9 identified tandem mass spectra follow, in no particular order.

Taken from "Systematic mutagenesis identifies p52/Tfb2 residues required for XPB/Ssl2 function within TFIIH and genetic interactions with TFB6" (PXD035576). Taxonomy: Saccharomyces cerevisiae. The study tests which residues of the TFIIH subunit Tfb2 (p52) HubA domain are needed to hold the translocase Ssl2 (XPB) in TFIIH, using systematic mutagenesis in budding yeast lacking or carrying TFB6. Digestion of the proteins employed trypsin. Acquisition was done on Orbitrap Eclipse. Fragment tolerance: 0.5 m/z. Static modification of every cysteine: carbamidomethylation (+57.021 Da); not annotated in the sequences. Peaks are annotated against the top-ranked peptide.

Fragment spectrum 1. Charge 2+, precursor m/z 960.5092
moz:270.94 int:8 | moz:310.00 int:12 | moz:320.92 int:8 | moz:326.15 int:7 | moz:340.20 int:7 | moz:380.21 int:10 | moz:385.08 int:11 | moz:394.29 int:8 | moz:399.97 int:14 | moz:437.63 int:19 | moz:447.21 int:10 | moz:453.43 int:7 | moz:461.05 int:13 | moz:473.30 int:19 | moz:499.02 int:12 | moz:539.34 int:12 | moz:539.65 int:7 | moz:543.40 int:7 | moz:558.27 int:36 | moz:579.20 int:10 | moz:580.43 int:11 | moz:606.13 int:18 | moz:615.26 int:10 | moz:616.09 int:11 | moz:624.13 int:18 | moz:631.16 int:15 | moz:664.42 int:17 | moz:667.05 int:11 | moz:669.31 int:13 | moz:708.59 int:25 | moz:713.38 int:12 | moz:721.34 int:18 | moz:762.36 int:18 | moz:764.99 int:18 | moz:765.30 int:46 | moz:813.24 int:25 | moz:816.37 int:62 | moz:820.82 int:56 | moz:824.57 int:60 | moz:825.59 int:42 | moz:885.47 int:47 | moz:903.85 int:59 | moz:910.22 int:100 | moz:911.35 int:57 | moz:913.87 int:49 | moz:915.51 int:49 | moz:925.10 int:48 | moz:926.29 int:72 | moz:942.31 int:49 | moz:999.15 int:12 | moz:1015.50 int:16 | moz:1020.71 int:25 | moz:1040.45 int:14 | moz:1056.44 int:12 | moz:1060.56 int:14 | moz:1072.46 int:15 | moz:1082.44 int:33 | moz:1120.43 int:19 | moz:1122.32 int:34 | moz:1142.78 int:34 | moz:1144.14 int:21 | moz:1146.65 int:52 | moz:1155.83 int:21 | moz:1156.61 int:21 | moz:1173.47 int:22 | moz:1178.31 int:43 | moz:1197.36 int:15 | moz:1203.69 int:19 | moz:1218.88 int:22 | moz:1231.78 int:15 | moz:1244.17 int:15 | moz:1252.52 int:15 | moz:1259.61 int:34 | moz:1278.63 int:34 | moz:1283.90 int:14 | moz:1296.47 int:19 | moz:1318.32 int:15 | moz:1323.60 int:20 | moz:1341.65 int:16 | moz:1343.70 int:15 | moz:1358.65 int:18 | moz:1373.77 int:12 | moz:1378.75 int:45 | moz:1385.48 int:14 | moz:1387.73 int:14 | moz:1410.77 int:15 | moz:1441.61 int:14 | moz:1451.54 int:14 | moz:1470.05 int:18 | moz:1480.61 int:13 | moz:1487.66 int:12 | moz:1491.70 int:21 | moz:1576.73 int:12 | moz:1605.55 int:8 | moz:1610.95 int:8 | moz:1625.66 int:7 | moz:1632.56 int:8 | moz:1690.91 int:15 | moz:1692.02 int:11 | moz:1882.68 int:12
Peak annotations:
y(7)	765.30
y(11)	1278.63
y(6)	708.59
b(12)-18	1323.60
b(12)	1341.65
b(14)-17	1480.61
y(2)	310.00
b(9)	1056.44
y(5)	579.20
b(15)	1610.95
b(5)	543.40
Ranked matches:
#1 DSNIIVWDLVGEVGLYK, probability 0.90
Modifications: none; Calculated monoisotopic mass: 1919.0040 Da; Measured neutral mass: 1919.004 Da

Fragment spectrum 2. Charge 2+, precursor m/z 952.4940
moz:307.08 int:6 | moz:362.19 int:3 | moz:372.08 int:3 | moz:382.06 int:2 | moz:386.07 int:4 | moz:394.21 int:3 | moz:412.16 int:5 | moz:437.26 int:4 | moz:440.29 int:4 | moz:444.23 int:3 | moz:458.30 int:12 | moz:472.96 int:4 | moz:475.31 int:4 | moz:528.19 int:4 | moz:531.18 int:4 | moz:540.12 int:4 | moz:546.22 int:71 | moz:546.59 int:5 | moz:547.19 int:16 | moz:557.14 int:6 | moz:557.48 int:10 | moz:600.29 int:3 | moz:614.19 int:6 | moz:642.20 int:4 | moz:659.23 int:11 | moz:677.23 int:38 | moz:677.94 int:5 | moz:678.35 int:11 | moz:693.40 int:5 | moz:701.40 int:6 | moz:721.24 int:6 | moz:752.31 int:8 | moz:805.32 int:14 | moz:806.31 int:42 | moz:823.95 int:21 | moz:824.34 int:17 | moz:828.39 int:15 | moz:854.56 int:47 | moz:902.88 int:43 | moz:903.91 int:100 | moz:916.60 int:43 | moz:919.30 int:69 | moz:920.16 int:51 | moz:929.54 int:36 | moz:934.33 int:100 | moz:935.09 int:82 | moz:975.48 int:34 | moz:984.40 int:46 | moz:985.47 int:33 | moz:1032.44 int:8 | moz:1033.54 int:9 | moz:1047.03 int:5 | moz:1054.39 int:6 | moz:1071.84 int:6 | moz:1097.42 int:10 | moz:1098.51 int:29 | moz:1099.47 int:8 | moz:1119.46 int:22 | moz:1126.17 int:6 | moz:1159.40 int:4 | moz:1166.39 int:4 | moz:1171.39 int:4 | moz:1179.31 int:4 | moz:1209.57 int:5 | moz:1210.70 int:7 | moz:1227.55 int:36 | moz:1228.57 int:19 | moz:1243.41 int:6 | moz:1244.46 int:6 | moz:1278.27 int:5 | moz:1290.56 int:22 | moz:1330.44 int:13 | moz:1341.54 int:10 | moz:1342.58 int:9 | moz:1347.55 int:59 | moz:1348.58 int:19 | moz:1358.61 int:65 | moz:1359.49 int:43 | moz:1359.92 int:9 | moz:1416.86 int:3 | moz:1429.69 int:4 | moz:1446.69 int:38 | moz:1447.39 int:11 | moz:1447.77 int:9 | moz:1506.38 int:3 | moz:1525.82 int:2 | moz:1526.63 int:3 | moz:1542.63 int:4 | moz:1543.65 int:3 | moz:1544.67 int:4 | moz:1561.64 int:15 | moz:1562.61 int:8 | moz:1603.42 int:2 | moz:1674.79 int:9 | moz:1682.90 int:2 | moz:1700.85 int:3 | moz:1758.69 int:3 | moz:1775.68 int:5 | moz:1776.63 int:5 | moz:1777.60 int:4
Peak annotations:
y(6)	546.22
y(9)	919.30
b(13)	1358.61
y(14)	1347.55
y(9) iso1	920.16
b(13) iso1	1359.49
y(8)	806.31
y(15)	1446.69
y(7)	677.23
b(12)	1227.55
b(11)	1098.51
y(13)	1290.56
y(11)	1119.46
b(12) iso1	1228.57
y(14) iso1	1348.58
y(16)	1561.64
b(4)	458.30
y(7)-18	659.23
b(13)-17	1341.54
b(13)-17 iso1	1342.58
y(17)	1674.79
y(10)	1032.44
b(11) iso1	1099.47
y(16) iso1	1562.61
b(5)	557.14
b(6)	614.19
b(12)-18	1209.57
y(6)-18	528.19
b(4)-18	440.29
b(15)	1542.63
y(16)-17	1544.67
b(5)-17	540.12
y(15)-17	1429.69
y(4)	362.19
b(17)	1700.85
y(18)-17	1758.69
b(17)-18	1682.90
Ranked matches:
#1 KTLDVGGNSILEMPSGTGK, probability 0.99
Modifications: none; Calculated monoisotopic mass: 1902.9721 Da; Measured neutral mass: 1902.973 Da

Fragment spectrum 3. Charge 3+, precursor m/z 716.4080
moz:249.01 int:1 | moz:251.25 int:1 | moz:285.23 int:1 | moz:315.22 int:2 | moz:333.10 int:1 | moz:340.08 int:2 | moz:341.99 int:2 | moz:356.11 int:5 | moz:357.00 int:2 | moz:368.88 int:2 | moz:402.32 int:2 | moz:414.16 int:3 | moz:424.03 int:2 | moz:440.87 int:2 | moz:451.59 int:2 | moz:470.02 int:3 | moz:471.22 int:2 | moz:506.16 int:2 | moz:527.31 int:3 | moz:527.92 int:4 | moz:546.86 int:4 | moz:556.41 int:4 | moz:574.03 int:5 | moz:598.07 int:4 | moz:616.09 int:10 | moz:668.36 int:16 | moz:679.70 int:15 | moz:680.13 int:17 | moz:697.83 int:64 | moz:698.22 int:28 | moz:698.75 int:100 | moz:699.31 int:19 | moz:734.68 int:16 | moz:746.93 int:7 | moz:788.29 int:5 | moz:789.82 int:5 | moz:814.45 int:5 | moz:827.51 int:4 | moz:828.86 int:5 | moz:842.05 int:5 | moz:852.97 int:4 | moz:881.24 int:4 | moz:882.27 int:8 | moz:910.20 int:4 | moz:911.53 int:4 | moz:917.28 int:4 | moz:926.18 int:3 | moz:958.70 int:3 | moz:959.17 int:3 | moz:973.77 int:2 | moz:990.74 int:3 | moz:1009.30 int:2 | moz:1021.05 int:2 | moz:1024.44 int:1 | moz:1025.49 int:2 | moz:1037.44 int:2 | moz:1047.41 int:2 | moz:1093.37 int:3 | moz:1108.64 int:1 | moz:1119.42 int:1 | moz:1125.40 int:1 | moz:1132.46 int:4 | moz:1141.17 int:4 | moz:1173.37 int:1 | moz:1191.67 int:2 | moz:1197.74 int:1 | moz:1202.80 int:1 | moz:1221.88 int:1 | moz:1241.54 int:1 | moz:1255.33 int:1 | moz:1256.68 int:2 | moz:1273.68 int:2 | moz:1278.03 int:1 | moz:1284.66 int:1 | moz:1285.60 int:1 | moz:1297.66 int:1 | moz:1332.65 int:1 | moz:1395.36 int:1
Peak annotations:
y(4)	556.41
y(7)	911.53
y(16)(2+)	917.28
b(4)	414.16
b(5)	527.31
y(17)(2+)	973.77
Ranked matches:
#1 NSLVIAILQNGLIEIFDFK, probability 0.90
Modifications: none; Calculated monoisotopic mass: 2146.2038 Da; Measured neutral mass: 2146.202 Da

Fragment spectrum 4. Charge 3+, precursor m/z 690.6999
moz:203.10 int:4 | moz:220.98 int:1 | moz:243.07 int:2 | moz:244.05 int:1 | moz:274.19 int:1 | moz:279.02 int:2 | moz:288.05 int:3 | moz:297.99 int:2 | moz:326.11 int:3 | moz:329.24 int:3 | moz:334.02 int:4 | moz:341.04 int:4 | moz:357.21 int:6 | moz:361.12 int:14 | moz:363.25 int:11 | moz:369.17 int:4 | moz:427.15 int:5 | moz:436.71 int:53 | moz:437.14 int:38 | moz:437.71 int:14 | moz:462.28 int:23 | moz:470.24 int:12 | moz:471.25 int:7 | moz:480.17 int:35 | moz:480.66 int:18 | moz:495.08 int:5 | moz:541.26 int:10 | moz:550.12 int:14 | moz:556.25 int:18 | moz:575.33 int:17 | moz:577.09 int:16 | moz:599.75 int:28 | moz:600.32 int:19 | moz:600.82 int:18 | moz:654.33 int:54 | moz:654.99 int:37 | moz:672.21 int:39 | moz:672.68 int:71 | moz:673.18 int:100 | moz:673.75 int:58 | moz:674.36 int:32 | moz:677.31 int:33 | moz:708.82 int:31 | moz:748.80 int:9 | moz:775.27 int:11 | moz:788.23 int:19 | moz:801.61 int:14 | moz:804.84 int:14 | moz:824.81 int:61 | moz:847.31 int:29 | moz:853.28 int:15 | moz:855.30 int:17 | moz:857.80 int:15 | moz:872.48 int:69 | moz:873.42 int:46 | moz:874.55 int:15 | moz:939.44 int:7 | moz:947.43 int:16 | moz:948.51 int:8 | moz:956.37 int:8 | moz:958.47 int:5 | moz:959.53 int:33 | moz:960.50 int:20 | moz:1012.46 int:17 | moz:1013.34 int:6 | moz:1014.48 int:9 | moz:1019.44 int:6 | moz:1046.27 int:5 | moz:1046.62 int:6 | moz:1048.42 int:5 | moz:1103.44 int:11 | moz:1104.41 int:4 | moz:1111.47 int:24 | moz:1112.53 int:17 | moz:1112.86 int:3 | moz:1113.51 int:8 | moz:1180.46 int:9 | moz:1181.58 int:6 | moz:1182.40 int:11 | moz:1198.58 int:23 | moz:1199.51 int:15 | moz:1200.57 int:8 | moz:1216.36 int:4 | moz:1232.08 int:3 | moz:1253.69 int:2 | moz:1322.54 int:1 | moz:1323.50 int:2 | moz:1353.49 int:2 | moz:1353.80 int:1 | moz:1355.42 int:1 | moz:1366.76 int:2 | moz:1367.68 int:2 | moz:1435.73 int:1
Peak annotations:
y(7)	872.48
b(7)	654.33
y(7)(2+)	436.71
y(7) iso1	873.42
y(8)(2+)	480.17
y(8)	959.53
y(12)(2+)	708.82
b(12)(2+)	599.75
b(11)	1111.47
b(12)	1198.58
y(3)	462.28
y(8) iso1	960.50
b(11)(2+)	556.25
b(11) iso1	1112.53
y(4)	575.33
b(10)	1012.46
b(12) iso1	1199.51
y(15)(2+)	857.80
y(2)	361.12
b(16)(2+)	804.84
b(5)	470.24
y(6)	775.27
b(6)	541.26
b(15)(2+)	748.80
b(18)-18(2+)	939.44
b(10) iso1	1013.34
b(4)	357.21
a(4)	329.24
b(14) iso1	1367.68
b(14)	1366.76
Ranked matches:
#1 VSGIIAINEDVSPAELTWR, probability 0.99
Modifications: none; Calculated monoisotopic mass: 2069.0793 Da; Measured neutral mass: 2069.078 Da

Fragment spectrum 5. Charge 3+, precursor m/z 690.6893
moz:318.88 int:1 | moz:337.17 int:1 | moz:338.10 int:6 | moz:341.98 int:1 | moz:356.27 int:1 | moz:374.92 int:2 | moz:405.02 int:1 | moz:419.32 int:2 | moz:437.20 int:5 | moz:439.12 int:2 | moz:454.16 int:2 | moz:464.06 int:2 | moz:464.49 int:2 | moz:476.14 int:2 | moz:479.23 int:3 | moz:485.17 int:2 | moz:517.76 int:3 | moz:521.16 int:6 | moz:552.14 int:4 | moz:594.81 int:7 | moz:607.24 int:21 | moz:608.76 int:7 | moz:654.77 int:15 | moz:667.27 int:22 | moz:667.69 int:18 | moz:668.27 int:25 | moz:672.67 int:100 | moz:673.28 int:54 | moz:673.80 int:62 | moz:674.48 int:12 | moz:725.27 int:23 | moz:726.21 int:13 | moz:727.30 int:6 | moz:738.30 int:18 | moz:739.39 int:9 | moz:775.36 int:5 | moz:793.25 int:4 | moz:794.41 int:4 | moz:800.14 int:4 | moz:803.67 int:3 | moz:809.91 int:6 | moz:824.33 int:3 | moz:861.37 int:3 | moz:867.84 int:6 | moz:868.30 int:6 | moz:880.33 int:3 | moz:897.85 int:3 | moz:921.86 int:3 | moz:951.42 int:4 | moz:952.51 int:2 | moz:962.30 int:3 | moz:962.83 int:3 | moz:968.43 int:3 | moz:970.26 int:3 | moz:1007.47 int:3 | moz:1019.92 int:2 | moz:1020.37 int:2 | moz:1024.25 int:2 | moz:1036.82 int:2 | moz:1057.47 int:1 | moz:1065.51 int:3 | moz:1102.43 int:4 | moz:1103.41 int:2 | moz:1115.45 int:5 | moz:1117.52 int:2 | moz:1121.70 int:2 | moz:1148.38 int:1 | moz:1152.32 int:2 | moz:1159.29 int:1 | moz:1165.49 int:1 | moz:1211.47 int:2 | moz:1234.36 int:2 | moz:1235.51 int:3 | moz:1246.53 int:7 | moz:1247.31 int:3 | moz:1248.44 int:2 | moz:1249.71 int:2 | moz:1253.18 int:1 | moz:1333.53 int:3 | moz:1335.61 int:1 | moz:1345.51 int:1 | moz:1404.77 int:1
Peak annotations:
b(12)(2+)	673.28
y(6)	668.27
y(7)	725.27
y(7) iso1	726.21
b(11)	1246.53
y(5)	521.16
b(14)(2+)	775.36
b(10)	1115.45
y(10)	1102.43
b(9)-17	951.42
y(8)	824.33
b(9)	968.43
b(16)(2+)	861.37
b(9)-17 iso1	952.51
y(10) iso1	1103.41
Ranked matches:
#1 IGLGIWQTVFMVGFGDMAK, probability 0.90
Modifications: none; Calculated monoisotopic mass: 2069.0478 Da; Measured neutral mass: 2069.046 Da

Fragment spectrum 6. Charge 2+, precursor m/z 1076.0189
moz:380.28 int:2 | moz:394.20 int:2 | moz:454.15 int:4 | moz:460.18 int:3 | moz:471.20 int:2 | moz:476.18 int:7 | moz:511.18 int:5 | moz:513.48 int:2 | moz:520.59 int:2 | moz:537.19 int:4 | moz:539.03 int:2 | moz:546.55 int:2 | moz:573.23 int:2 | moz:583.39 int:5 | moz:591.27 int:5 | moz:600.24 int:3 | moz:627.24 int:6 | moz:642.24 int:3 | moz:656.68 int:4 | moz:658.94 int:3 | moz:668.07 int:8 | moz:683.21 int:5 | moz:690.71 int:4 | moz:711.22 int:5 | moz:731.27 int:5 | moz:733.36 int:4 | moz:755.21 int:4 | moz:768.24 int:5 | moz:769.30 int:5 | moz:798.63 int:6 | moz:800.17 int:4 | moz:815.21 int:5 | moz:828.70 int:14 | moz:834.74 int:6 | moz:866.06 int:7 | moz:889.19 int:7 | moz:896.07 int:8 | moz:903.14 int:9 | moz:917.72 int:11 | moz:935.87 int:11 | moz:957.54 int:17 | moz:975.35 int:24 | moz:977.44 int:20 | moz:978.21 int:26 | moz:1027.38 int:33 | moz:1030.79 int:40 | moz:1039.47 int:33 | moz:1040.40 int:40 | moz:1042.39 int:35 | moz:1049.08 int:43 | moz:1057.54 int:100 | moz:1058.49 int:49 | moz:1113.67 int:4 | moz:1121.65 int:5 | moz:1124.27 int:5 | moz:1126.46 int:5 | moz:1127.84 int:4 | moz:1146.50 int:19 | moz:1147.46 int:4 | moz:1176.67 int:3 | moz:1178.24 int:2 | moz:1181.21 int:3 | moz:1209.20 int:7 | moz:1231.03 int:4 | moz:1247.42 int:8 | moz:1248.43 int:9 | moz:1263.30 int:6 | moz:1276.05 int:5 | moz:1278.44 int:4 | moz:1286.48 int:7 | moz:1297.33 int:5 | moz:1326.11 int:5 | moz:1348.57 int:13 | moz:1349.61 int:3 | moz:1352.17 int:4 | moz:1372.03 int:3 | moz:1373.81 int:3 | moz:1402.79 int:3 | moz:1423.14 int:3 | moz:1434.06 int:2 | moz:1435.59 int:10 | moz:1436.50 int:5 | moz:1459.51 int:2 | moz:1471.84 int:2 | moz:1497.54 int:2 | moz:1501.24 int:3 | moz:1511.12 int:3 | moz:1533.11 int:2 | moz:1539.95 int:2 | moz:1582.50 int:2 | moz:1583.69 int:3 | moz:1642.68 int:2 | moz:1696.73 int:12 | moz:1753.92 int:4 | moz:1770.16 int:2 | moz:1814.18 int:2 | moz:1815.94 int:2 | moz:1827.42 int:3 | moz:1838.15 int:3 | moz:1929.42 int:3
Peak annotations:
y(10)	978.21
a(10)	977.44
y(12)	1146.50
y(14)	1348.57
y(17)	1696.73
y(15)	1435.59
y(13)	1247.42
y(5)	476.18
y(15) iso1	1436.50
y(6)	591.27
y(12) iso1	1147.46
y(14) iso1	1349.61
y(6)-18	573.23
Ranked matches:
#1 NGLGLNFSTTAPANTTDANGSK, probability 0.90
Modifications: none; Calculated monoisotopic mass: 2150.0240 Da; Measured neutral mass: 2150.023 Da

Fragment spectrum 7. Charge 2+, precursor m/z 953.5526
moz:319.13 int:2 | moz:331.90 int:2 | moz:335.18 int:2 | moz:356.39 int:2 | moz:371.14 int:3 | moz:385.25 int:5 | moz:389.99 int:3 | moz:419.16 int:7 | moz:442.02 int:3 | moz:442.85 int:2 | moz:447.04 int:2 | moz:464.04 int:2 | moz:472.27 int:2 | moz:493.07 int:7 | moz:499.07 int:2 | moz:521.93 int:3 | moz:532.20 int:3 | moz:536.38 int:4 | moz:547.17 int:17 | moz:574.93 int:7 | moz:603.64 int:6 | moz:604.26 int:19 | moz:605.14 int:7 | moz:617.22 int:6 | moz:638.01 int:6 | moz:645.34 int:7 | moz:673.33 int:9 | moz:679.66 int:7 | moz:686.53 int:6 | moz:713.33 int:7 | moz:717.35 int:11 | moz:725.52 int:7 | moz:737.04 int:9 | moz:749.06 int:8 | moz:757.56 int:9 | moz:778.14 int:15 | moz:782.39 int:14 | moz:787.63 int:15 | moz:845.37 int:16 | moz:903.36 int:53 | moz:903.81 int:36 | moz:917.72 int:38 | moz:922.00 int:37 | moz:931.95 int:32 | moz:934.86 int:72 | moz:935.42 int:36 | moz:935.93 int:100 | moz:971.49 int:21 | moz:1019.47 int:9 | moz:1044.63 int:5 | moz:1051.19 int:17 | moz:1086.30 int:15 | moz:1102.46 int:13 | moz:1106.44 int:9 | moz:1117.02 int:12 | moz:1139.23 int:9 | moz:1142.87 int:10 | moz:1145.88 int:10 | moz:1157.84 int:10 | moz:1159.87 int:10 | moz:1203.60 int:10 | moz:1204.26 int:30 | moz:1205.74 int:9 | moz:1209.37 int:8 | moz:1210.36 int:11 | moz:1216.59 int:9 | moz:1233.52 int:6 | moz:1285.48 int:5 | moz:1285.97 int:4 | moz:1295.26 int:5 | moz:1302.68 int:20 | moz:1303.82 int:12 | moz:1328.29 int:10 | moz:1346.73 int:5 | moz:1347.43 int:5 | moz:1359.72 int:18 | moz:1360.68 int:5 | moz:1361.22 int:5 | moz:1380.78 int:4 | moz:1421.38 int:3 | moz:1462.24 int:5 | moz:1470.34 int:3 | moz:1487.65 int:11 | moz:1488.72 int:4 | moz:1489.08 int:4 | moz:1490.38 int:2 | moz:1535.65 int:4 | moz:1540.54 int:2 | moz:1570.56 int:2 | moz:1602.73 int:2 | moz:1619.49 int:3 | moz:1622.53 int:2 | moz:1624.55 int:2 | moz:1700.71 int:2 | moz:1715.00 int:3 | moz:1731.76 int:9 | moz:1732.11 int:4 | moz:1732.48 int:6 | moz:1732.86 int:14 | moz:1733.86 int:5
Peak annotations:
b(11)	1302.68
y(5)	604.26
b(12)	1359.72
y(4)	547.17
y(7)	845.37
y(9)-18	1102.46
b(11) iso1	1303.82
b(13)	1487.65
y(6)	717.35
b(6)	673.33
b(15)	1731.76
y(10)-17	1216.59
y(5) iso1	605.14
a(6)	645.34
y(10)	1233.52
y(10)(2+)	617.22
b(12) iso1	1360.68
b(9)-17	1044.63
y(11)	1346.73
b(13) iso1	1488.72
b(15)-17	1715.00
a(5)	532.20
b(4)	447.04
Ranked matches:
#1 GILYLLIFQQIGQMLR, probability 0.90
Modifications: none; Calculated monoisotopic mass: 1905.0910 Da; Measured neutral mass: 1905.091 Da

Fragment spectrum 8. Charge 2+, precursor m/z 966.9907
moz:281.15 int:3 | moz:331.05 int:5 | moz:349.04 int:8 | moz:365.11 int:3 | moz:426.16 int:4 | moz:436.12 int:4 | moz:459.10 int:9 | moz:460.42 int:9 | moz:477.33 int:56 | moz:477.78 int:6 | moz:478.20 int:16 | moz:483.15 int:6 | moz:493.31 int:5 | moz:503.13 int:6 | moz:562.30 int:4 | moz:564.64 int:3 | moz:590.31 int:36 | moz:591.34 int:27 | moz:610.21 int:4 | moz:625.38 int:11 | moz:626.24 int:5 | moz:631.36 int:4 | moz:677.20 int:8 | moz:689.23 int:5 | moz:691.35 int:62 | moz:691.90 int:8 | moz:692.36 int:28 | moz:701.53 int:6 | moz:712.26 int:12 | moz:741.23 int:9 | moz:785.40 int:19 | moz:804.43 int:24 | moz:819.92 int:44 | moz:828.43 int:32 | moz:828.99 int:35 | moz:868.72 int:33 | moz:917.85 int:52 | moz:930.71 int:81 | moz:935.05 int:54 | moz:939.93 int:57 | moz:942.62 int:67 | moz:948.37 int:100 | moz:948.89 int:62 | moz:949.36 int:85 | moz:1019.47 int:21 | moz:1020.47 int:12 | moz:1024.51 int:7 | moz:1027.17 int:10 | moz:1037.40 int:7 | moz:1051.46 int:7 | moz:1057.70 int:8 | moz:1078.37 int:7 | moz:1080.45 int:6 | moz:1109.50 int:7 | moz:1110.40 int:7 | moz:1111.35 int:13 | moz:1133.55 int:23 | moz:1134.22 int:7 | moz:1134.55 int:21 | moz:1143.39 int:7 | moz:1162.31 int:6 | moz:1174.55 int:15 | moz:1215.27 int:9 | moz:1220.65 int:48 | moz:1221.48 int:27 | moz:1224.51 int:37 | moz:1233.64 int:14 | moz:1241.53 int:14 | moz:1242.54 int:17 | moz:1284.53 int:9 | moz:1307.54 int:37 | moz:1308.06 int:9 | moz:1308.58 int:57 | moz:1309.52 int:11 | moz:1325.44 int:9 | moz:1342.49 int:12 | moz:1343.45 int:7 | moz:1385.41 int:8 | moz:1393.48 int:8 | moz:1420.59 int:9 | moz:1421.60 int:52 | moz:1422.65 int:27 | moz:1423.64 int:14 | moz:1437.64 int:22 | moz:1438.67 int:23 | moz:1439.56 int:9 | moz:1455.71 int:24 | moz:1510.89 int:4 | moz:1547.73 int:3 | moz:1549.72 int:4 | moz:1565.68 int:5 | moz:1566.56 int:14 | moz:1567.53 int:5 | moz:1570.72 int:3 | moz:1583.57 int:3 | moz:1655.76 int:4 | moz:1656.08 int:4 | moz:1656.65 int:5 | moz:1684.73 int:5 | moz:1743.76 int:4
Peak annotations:
y(6)	691.35
y(4)	477.33
y(13)	1421.60
y(11)	1220.65
b(11)-17	1224.51
y(12)	1307.54
y(5)	590.31
y(15)(2+)	828.43
y(13) iso1	1422.65
y(11) iso1	1221.48
b(13)	1455.71
y(7)	804.43
y(10)	1133.55
b(13)-17	1438.67
b(13)-18	1437.64
y(9)	1019.47
b(11)	1241.53
b(10)-17	1111.35
b(12)	1342.49
b(6)	712.26
y(9) iso1	1020.47
b(5)	625.38
b(13)-17 iso1	1439.56
y(3)	349.04
b(10)-18	1110.40
b(12) iso1	1343.45
a(4)	483.15
b(5) iso1	626.24
b(14)-18	1565.68
b(15)	1684.73
b(4)-18	493.31
y(15)	1655.76
Ranked matches:
#1 LYSFNSSNNTLTIQTTK with an M+1 precursor, probability 0.90
Modifications: none; Calculated monoisotopic mass: 1930.9636 Da; Measured neutral mass: 1931.967 Da (M+1 peak)

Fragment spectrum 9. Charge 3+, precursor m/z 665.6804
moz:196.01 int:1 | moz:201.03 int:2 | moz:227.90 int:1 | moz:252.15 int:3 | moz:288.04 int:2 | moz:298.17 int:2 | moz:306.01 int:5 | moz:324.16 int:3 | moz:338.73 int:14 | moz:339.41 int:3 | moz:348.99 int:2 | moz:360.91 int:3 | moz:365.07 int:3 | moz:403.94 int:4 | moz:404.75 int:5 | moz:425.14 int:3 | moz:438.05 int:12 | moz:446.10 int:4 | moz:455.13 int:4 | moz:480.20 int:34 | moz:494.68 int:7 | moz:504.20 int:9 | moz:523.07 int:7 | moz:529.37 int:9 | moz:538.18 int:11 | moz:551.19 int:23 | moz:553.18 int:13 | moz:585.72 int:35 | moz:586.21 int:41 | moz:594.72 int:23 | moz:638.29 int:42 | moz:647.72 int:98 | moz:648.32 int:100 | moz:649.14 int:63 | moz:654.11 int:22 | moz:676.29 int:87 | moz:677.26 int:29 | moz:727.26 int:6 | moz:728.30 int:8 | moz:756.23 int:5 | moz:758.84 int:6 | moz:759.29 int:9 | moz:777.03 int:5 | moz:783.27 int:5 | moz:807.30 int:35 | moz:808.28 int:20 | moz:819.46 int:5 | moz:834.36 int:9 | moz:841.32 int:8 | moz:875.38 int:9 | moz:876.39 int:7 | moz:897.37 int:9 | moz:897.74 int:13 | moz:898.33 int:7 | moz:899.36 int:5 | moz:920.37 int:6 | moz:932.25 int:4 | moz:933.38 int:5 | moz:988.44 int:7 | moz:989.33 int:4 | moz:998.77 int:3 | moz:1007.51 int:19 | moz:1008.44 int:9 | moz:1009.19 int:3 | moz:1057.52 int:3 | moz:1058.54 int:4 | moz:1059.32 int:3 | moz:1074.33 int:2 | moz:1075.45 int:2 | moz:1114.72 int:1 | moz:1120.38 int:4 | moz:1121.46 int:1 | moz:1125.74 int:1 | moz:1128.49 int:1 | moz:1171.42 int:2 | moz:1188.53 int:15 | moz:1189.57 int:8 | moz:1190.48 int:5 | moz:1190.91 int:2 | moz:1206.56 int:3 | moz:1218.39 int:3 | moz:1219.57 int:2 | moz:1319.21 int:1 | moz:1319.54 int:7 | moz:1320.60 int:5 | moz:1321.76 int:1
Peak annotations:
y(6)	676.29
b(11)-18(2+)	585.72
y(7)	807.30
y(4)	480.20
y(6) iso1	677.26
b(11)(2+)	594.72
y(7) iso1	808.28
y(9)	1007.51
b(11)	1188.53
y(6)(2+)	338.73
y(16)(2+)	897.74
b(10)(2+)	538.18
b(10)-18(2+)	529.37
y(9) iso1	1008.44
y(9)(2+)	504.20
b(8)	875.38
b(7)	728.30
b(11) iso1	1189.57
b(12)	1319.54
b(9)	988.44
y(8)	920.37
y(14)(2+)	783.27
b(12) iso1	1320.60
b(10)-17	1058.54
b(9) iso1	989.33
b(10)-18	1057.52
Ranked matches:
#1 SLTQLGQFISLMPVMDSK, probability 0.99
Modifications: none; Calculated monoisotopic mass: 1994.0217 Da; Measured neutral mass: 1994.019 Da